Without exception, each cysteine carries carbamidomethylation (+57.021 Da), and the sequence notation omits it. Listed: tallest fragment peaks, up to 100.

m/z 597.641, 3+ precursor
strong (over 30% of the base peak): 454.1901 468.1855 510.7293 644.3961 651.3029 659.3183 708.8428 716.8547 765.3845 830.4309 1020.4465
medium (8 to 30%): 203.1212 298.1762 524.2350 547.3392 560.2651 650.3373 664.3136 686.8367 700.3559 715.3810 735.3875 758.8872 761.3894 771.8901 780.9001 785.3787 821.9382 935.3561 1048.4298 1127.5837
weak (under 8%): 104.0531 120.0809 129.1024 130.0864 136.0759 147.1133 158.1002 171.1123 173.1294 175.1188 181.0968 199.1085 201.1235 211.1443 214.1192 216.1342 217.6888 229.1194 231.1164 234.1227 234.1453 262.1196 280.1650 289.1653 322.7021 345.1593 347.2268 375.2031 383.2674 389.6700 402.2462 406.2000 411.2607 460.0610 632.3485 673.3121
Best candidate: MVNFLYEIVPTVLSK and a calcium ion in place of two protons (+37.947 Da), position not fixed by the fragments
How sure: 90%
Source protein: Citrate synthase (PPAR00522_LOCUS15355, A0A6U0X887) | Location: 377-391 | Observed mass: 1789.901 Da
Fragment assignments: imm M at 104.0531 | imm F at 120.0809 | y1-H2O at 129.1024 | y1-NH3 at 130.0864 | imm Y at 136.0759 | y1 at 147.1133 | a2 at 203.1212 | y2-H2O at 216.1342 | b2 at 231.1164 | y2 at 234.1453 | internal VPT-H2O at 280.1650 | internal VPT at 298.1762 | y6++ at 322.7021 | b3 at 345.1593 | y3 at 347.2268 | internal NFL at 375.2031 | internal IVPT at 411.2607 | y5 at 547.3392 | y6 at 644.3961 | y11++ at 650.3373 | y12-NH3++ at 715.3810 | y13-H2O++ at 771.8901 | y13++ at 780.9001 | y14-NH3++ at 821.9382 | y14++ at 830.4309 | b7 at 935.3561 | a8 at 1020.4465 | b8 at 1048.4298

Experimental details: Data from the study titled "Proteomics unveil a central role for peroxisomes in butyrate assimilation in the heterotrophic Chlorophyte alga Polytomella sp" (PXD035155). organism=Polytomella sp. SAG 198.80. The study asks which metabolic pathways let the non-photosynthetic green alga Polytomella sp. assimilate butyrate, a volatile fatty acid found in dark fermentation effluents. Cells were grown on acetate or butyrate at 1 gC/L, sampled in exponential phase and compared by label-free quantitative proteomics, with three biological replicates per carbon source. Sample conditions: strain: SAG 198.80; material: cells; medium: HBP medium with butyrate (1 gC/L); time: exponential growth phase. The enzyme used for digestion was trypsin. Instrument for these spectra: Q Exactive HF.